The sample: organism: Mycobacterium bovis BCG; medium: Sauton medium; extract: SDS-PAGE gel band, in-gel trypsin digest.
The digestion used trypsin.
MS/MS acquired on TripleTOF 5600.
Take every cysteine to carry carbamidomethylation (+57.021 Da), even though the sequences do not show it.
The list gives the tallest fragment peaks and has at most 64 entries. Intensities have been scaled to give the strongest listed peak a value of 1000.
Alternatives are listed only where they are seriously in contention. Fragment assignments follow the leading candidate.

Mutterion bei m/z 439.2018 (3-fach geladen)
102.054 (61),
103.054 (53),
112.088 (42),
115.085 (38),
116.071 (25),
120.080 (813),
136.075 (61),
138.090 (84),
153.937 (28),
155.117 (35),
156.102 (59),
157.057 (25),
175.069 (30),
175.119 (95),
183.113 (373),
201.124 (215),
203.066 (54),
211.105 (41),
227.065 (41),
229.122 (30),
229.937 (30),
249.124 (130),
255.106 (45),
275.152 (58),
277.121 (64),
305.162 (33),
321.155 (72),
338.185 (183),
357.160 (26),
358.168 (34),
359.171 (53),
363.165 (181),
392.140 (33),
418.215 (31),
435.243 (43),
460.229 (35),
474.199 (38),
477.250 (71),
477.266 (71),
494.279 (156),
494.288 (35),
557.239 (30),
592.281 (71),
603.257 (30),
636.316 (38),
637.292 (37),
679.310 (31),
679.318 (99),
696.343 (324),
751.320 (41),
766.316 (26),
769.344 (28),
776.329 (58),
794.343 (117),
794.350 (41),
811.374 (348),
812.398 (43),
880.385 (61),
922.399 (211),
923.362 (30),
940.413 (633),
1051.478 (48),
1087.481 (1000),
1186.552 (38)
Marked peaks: 175.119 = y1+ +R; 338.185 = y2+ +Y; 494.279 = y3+ +R; 305.162 = y4++ +D; 696.343 = y5+ +S; 811.374 = y6+ +D; 940.413 = y7+ +E; 1087.481 = y8+ +F; 363.165 = y8+++; 1186.552 = y9+ +V; 229.122 = b2+ +EV; 321.155 = y2-NH3+; 477.250 = y3-NH3+; 592.281 = y4-NH3+; 679.318 = y5-NH3+; 794.343 = y6-NH3+; 922.399 = y7-H2O+; 211.105 = b2-H2O+; 102.054 = a1+; 201.124 = a2+; 203.066 = internal DS; 249.124 = internal FE-CO; 277.121 = internal FE; 359.171 = internal SDR; 474.199 = internal DSDR; 112.088 = imm. R-NH3; 120.080 = imm. F; 136.075 = imm. Y
Ranked matches:
1) EVFEDSDRYR, 0.99
Calculated mass: 1314.5840 Da; Precursor mass error: -0.4 ppm; Cleavages seen: 9 of 9; Residues the ladder does not order: none